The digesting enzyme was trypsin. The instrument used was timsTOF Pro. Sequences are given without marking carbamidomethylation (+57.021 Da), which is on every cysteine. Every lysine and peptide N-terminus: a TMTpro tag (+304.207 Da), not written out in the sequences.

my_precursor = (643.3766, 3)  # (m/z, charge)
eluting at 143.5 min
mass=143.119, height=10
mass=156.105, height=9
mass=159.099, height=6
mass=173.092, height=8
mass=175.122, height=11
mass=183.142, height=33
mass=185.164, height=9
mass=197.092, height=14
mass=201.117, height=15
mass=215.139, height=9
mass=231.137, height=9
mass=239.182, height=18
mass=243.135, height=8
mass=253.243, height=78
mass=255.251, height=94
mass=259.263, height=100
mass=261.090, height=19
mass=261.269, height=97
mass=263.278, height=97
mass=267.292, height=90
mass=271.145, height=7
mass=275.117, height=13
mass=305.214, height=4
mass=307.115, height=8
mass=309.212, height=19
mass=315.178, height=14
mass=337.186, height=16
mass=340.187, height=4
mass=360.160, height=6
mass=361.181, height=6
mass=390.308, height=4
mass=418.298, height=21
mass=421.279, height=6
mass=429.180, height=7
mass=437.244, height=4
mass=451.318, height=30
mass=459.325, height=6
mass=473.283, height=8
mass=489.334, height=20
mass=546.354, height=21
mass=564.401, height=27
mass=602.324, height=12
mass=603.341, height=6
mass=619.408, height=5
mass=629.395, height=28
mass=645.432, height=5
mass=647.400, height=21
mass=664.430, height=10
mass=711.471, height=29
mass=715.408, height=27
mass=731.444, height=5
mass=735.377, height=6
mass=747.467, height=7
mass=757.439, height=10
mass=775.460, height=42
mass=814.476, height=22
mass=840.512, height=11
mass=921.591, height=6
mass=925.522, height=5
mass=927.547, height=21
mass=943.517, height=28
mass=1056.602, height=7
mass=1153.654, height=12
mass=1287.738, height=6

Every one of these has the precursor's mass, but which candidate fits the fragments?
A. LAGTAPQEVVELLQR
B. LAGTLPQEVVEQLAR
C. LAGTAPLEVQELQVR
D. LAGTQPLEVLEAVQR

Answer: D

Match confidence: near certain, 99%
Labelled peaks:
m/z 473.283: y4
m/z 602.324: y5
m/z 715.408: y6
m/z 814.476: y7
m/z 943.517: y8
m/z 1056.602: y9
m/z 1153.654: y10
m/z 418.298: b1
m/z 489.334: b2
m/z 546.354: b3
m/z 647.400: b4
m/z 775.460: b5
m/z 629.395: b4-H2O
m/z 619.408: a4
m/z 747.467: a5
m/z 340.187: int. PLE
m/z 305.214: cleaved tag